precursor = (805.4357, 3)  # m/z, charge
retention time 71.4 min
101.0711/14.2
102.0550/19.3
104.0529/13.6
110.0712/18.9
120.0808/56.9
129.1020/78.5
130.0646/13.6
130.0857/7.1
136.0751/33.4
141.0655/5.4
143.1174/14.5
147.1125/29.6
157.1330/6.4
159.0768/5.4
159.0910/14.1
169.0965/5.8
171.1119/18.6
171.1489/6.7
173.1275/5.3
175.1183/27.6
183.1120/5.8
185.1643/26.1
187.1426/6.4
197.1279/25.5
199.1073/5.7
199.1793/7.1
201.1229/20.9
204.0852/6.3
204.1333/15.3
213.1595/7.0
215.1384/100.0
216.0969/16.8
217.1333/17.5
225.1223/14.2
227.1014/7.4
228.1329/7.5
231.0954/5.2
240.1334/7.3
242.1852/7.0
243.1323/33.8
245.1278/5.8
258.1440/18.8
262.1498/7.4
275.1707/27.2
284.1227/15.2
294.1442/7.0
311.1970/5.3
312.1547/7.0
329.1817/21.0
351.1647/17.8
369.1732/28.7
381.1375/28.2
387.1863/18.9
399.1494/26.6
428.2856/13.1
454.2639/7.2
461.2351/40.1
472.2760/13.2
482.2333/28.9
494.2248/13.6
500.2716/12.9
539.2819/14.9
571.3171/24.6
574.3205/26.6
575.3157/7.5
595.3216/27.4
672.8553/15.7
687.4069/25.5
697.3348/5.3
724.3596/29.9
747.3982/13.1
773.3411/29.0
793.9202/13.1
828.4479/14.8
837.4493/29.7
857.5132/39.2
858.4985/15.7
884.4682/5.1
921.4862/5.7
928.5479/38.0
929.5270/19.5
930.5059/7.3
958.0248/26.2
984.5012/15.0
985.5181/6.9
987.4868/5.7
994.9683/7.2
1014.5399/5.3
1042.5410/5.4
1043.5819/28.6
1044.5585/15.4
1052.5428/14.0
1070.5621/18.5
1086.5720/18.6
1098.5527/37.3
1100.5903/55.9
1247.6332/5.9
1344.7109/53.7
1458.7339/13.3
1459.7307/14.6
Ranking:
1. ELSGLGSALKNPFGN(+0.98)AGLLLGEAGK, 99%
PTMs: deamidation on N15
Mass error: -0.0 ppm
Bonds covered: 16 of 24
Protein: Very long-chain specific acyl-CoA dehydrogenase, mitochondrial (ACADVL, P49748)
Taxon: Homo sapiens
Assignments: 102.0550 -> a1; 120.0808 -> Imm-F; 129.1020 -> y1-18; 130.0857 -> y1-17; 141.0655 -> int. SA-18; 143.1174 -> int. GL-28; 147.1125 -> y1; 159.0768 -> int. SA; 171.1119 -> int. GL; 173.1275 -> int. LS-28; 183.1120 -> int. LS-18; 201.1229 -> int. LS; 204.1333 -> y2; 215.1384 -> a2; 216.0969 -> int. GSA; 217.1333 -> int. PF-28; 225.1223 -> b2-18; 228.1329 -> int. GLG; 242.1852 -> int. LK; 243.1323 -> b2; 245.1278 -> int. PF; 258.1440 -> y3-17; 275.1707 -> y3; 312.1547 -> b3-18; 329.1817 -> int. LGSA; 369.1732 -> b4-18; 387.1863 -> b4; 461.2351 -> y5; 472.2760 -> a5; 500.2716 -> b5; 539.2819 -> b6-18; 574.3205 -> y6; 575.3157 -> b12-18^2; 672.8553 -> y14^2; 687.4069 -> y7; 793.9202 -> y16^2; 828.4479 -> b9; 857.5132 -> y9; 928.5479 -> y10; 958.0248 -> y20^2; 1014.5399 -> y21^2; 1043.5819 -> y11; 1070.5621 -> b22^2; 1086.5720 -> y23^2; 1100.5903 -> y12; 1344.7109 -> y14; 1458.7339 -> y15; 1459.7307 -> y15 M+1

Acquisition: In terms of species, the sample is from Homo sapiens. Recorded for this sample: material: ejaculated spermatozoa. The digest was prepared with trypsin. Fragmentation used: HCD.